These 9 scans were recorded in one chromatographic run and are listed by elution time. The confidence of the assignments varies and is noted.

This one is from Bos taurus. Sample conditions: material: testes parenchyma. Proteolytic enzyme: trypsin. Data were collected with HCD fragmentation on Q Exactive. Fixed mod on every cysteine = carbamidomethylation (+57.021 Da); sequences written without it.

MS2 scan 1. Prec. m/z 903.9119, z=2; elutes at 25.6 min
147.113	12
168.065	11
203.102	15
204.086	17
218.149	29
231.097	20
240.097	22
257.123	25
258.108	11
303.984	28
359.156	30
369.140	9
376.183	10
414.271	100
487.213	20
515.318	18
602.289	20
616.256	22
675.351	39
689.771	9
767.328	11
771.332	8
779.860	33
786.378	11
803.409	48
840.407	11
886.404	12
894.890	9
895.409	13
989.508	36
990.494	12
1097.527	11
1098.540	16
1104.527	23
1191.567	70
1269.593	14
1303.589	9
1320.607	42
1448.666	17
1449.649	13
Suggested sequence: TEQQESDSVQCTPVAK 99%
Mods: only the fixed ones; Precursor mass error: -0.5 ppm; Protein's organism: Bos taurus
Fragment assignments:
- 147.113: y1
- 218.149: y2
- 414.271: y4
- 515.318: y5
- 675.351: y6
- 803.409: y7
- 989.508: y9
- 1104.527: y10
- 1191.567: y11
- 1320.607: y12
- 1448.666: y13
- 231.097: b2
- 359.156: b3
- 487.213: b4
- 616.256: b5
- 786.378: y7-NH3
- 1303.589: y12-NH3
- 779.860: y14-H2O²⁺
- 203.102: a2
- 240.097: internal EQ-H2O
- 257.123: internal QQ
- 258.108: internal EQ

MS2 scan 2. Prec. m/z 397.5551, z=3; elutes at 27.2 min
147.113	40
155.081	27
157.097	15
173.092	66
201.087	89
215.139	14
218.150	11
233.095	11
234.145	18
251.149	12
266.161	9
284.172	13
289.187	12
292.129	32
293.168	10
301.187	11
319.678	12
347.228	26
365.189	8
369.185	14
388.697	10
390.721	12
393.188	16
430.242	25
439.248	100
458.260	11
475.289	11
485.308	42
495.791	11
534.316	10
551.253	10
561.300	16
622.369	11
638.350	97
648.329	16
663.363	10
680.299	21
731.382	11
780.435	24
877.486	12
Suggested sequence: AELPGTHPVAAK 99%
Mods: none; Precursor mass error: -1.7 ppm; Protein's organism: Bos taurus
Fragment assignments:
- 147.113: y1
- 218.150: y2
- 289.187: y3
- 485.308: y5
- 622.369: y6
- 780.435: y8
- 390.721: y8²⁺
- 877.486: y9
- 439.248: y9²⁺
- 293.168: y9³⁺
- 495.791: y10²⁺
- 201.087: b2
- 430.242: y9-H2O²⁺
- 173.092: a2
- 155.081: internal PG
- 393.188: internal PGTH

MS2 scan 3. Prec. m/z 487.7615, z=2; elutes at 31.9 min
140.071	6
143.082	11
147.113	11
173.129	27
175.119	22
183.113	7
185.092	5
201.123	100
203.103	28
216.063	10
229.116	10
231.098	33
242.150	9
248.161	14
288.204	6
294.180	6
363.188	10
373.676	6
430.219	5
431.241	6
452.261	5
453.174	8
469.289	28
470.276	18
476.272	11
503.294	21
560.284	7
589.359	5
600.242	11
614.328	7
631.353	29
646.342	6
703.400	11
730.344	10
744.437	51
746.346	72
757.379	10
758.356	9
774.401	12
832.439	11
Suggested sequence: AAENIIDTK 90%
Mods: none; Precursor mass error: +0.4 ppm; Protein's organism: Bos taurus
Fragment assignments:
- 147.113: y1
- 248.161: y2
- 363.188: y3
- 476.272: y4
- 589.359: y5
- 703.400: y6
- 832.439: y7
- 143.082: b2

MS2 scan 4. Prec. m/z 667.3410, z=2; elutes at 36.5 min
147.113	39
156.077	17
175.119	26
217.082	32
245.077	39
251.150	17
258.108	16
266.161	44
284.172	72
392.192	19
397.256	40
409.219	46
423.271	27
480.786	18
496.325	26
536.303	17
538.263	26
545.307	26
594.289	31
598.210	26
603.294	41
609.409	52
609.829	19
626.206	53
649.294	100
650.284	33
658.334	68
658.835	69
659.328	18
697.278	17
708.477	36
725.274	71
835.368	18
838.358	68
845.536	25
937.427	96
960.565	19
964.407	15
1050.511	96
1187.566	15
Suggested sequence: SKLGSFSDDLHK 90%
Mods: none; Precursor mass error: +0.1 ppm; Protein's organism: Bos taurus
Fragment assignments:
- 147.113: y1
- 284.172: y2
- 397.256: y3
- 937.427: b9
- 1050.511: b10
- 1187.566: b11
- 594.289: b11²⁺
- 266.161: y2-H2O
- 658.334: precursor-H2O²⁺
- 658.835: precursor-NH3²⁺

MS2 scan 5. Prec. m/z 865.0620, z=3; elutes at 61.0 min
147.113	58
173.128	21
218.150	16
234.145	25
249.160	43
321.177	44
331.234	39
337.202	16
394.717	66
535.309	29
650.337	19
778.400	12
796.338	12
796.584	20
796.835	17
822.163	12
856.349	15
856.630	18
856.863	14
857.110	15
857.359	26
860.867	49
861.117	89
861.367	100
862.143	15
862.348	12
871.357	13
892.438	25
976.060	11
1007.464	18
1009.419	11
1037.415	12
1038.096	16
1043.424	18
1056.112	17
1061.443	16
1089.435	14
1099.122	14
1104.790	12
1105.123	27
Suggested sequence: TVYLVHNFTESGGVAM(ox)GM(ox)YNQDK 60%
Fragment assignments:
- 147.113: y1
- 871.357: y7
- 1089.435: y9
- 1009.419: y18²⁺
- 796.338: y6-H2O
- 173.128: a2

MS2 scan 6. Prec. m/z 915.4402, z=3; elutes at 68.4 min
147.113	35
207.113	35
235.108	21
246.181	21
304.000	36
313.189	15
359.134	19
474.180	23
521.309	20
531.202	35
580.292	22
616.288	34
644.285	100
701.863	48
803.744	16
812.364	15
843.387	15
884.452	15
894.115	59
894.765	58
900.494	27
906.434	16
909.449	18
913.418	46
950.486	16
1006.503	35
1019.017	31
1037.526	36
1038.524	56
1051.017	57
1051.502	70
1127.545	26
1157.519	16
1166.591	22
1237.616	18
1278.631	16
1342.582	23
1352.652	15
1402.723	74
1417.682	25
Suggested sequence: (ac)-M(ox)FHGIPATPGM(ox)GAPGNKPELYEEVK 90%
Mods: acetylation on the N-terminus, oxidation on M1 and oxidation on M11; Precursor mass error: +0.1 ppm; Protein's organism: Bos taurus
Fragment assignments:
- 147.113: y1
- 246.181: y2
- 909.449: y7
- 1006.503: y8
- 1402.723: y12
- 701.863: y12²⁺
- 1051.017: y20²⁺
- 474.180: b3
- 531.202: b4
- 644.285: b5
- 812.364: b7
- 913.418: b8
- 1342.582: b13
- 1019.017: y20-CH4SO²⁺
- 1127.545: y22-NH3²⁺
- 616.288: a5

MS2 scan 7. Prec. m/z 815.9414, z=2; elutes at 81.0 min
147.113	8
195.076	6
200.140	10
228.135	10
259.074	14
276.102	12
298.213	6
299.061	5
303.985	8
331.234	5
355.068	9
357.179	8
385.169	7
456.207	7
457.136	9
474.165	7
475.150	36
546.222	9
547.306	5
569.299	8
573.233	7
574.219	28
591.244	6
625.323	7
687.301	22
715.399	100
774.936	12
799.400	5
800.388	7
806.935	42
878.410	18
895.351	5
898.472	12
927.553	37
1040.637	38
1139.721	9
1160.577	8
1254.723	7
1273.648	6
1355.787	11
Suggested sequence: QM(ox)TDVLLVPATDALK 99%
Mods: oxidation on M2; Precursor mass error: +2.1 ppm; Protein's organism: Bos taurus
Fragment assignments:
- 147.113: y1
- 331.234: y3
- 547.306: y5
- 715.399: y7
- 927.553: y9
- 1040.637: y10
- 1254.723: y12
- 1355.787: y13
- 276.102: b2
- 591.244: b5
- 259.074: b2-NH3
- 474.165: b4-H2O
- 475.150: b4-NH3
- 573.233: b5-H2O
- 574.219: b5-NH3
- 687.301: b6-NH3
- 799.400: b7-H2O
- 800.388: b7-NH3
- 898.472: b8-H2O
- 806.935: precursor-H2O²⁺
- 385.169: internal PATD
- 456.207: internal PATDA

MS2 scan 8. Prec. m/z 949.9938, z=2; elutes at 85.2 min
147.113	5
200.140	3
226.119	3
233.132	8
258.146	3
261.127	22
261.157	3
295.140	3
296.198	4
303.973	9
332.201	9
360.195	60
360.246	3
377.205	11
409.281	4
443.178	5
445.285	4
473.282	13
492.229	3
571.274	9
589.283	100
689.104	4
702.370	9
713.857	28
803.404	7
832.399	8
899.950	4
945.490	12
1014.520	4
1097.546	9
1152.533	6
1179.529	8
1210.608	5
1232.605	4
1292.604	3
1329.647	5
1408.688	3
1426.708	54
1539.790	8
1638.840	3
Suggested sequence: M(ox)LVIPPGLSEEEEALQK 90%
Mods: oxidation on M1; Precursor mass error: +1.2 ppm; Protein's organism: Bos taurus
Fragment assignments:
- 147.113: y1
- 1232.605: y11
- 1329.647: y12
- 1426.708: y13
- 713.857: y13²⁺
- 1539.790: y14
- 261.127: b2
- 360.195: b3
- 473.282: b4
- 258.146: y2-NH3
- 1408.688: y13-H2O
- 296.198: b3-CH4SO
- 409.281: b4-CH4SO
- 233.132: a2
- 332.201: a3
- 445.285: a4

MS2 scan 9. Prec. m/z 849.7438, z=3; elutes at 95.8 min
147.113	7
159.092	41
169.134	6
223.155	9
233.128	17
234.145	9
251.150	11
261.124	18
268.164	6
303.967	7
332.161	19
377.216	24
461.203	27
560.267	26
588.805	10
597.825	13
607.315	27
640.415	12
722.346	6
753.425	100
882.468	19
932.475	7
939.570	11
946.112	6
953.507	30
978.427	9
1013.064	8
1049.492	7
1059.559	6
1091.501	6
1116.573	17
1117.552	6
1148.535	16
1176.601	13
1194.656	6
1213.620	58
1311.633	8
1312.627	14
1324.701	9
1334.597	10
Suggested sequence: AAGSSGFEAAEIGWPYAEPPEALAR 90%
Mods: none; Precursor mass error: +0.7 ppm; Protein's organism: Bos taurus
Fragment assignments:
- 753.425: y7
- 377.216: y7²⁺
- 882.468: y8
- 953.507: y9
- 1116.573: y10
- 1213.620: y11
- 607.315: y11²⁺
- 1091.501: b12
- 1334.597: b14
- 233.128: internal PY-CO
- 261.124: internal PY
- 332.161: internal PYA
- 461.203: internal PYAE
- 159.092: Imm-W